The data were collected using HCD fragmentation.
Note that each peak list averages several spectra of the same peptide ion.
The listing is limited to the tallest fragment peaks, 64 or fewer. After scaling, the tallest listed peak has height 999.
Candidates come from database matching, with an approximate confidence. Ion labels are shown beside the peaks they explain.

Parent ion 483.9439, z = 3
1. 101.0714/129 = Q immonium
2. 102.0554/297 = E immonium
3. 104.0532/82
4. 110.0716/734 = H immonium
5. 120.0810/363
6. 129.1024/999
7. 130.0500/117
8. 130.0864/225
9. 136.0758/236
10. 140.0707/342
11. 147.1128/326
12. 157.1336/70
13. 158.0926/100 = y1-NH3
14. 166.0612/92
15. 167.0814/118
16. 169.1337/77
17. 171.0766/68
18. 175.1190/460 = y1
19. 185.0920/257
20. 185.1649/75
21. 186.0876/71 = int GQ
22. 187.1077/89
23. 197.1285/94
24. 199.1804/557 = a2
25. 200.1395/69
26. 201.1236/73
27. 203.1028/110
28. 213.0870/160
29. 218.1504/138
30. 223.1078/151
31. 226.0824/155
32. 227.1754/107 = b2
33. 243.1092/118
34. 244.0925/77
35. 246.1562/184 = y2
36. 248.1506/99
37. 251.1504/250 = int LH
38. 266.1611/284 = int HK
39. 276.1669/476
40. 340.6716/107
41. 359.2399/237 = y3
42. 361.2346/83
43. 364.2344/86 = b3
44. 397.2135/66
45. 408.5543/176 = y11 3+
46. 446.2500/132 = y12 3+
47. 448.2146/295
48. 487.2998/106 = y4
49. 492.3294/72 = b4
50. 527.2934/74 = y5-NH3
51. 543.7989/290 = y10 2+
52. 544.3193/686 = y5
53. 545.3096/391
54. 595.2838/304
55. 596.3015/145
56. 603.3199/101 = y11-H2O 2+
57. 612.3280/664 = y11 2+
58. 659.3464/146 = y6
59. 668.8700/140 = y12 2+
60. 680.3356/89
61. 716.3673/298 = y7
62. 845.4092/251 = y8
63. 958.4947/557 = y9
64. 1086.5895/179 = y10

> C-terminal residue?
Arginine, written R.

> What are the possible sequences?
ILHKLEGN[Deamidated]GQLAR (99%)